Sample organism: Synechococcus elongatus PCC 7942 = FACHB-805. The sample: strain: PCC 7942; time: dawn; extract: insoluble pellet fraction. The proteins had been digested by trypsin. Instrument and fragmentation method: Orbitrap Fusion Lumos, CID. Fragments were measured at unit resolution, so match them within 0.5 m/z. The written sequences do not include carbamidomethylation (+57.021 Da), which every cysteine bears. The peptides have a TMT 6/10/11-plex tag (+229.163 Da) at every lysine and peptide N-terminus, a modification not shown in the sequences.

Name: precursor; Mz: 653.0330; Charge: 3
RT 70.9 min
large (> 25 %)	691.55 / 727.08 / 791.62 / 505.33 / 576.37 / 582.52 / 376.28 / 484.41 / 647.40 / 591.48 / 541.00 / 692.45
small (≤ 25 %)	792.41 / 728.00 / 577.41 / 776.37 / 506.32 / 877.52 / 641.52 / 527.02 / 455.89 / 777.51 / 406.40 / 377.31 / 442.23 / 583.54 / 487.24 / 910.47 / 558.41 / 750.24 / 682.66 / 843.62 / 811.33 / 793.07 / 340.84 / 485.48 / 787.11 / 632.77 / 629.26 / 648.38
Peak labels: 376.28 y1 | 505.33 y2 | 576.37 y3 | 647.40 y4 | 776.37 y5 | 877.52 y6 | 340.84 b4^2 | 811.33 b5 | 406.40 b5^2 | 910.47 b6 | 455.89 b6^2 | 484.41 b7^2 | 541.00 b8^2 | 591.48 b9^2 | 691.55 b11^2 | 727.08 b12^2 | 791.62 b13^2 | 558.41 y3-H2O | 582.52 b9-H2O^2 | 377.31 y1 iso1 | 506.32 y2 iso1 | 577.41 y3 iso1 | 648.38 y4 iso1 | 777.51 y5 iso1
Peptide candidates: {"EHLAMVGLTEAAEK": 0.99}
Modified residues: only the fixed ones
Molecular formula: C80[13C]8H147N19[15N]2O26S
Matched intensity: 83%
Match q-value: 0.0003
Species: Synechococcus elongatus